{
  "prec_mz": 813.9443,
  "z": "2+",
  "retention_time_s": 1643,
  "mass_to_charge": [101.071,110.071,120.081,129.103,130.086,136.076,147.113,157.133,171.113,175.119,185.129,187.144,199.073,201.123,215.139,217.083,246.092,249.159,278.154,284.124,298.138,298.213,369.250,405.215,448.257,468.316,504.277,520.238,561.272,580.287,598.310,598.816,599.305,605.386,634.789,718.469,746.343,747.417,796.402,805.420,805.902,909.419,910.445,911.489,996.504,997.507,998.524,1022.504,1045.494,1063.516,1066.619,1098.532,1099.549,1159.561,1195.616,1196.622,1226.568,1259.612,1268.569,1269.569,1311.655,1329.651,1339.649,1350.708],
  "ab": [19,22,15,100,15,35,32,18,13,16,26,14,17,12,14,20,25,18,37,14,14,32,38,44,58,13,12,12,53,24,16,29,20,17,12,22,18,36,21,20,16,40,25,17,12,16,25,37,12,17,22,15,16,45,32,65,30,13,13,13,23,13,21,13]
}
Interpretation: AIIAVHLYGQPADMK
Estimated confidence: 0.99
Alternative assignments: none
Mods: none
Molecular formula: C74H119N19O20S
Precursor mass error: +8.7 ppm
Cleavages seen: 10 of 14
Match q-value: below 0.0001
Protein match: DegT/DnrJ/EryC1/StrS aminotransferase (aspB-like1, Q6M0C0)
Protein positions: 121-135
Observed mass: 1625.874 Da
Annotated peaks:
  101.07 immonium Q
  110.07 immonium H
  129.10 y1-H2O
  130.09 y1-NH3
  136.08 immonium Y
  147.11 y1
  157.13 a2
  185.13 b2
  278.15 y2
  284.12 internal PAD
  298.21 b3
  369.25 b4
  468.32 b5
  561.27 y5
  580.29 y10^2
  605.39 b6
  718.47 b7
  746.34 y7
  805.42 prec-NH3^2
  909.42 y8
  1022.50 y9
  1066.62 b10
  1159.56 y10
  1311.66 y12-H2O
  1329.65 y12

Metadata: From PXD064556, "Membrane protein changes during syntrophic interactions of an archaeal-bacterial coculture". Species in the dataset: Nitratidesulfovibrio vulgaris str. Hildenborough and Methanococcus maripaludis S2. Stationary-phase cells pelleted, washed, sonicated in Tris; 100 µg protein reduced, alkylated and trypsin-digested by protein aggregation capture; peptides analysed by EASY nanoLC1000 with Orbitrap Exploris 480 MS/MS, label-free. For digestion, trypsin was used. Run on Orbitrap Exploris 480, fragmented with HCD.